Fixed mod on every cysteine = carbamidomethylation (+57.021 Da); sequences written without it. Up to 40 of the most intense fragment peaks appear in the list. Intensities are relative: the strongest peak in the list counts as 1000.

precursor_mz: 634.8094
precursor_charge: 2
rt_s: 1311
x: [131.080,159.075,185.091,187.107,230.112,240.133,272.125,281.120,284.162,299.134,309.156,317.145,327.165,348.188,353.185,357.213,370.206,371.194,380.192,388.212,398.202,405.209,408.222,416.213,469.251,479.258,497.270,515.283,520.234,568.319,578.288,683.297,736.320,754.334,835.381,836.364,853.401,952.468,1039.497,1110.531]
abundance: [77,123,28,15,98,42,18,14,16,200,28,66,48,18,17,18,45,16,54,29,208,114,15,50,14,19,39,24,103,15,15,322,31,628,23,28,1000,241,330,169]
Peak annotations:
y3 +NSK	348.188
y4 +G	405.209
y5 +D	520.234
y6 +Y	683.297
y7 +A	754.334
y8 +V	853.401
y9 +V	952.468
y10 +S	1039.497
y11 +A	1110.531
b2 +SA	159.075
b3 +A	230.112
b4 +S	317.145
b5 +V	416.213
b6 +V	515.283
y7-H2O	736.320
y8-H2O	835.381
y8-NH3	836.364
b4-H2O	299.134
b5-H2O	398.202
b6-H2O	497.270
a2	131.080
int(SV)	187.107
int(ASVV)	357.213
Rank 1: SAASVVAYDGNSK
Match confidence: high
Mods: none
Chemical formula: C53H85N15O21
Error: -0.2 ppm
Share of listed intensity explained: 90%
Backbone bonds with an ion: 9 of 12
Species: Drosophila melanogaster
Precursor neutral mass: 1267.604 Da
Order not shown by the fragments: S1-A2, N11-K13

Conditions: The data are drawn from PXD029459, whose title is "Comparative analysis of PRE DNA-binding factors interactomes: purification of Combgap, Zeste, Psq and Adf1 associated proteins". Sample origin: Drosophila melanogaster. Experimental condition: strain: S2 cells; material: nuclear extract; extract: immunoprecipitation eluate. Protease: trypsin. The spectra were recorded on Orbitrap Fusion Lumos.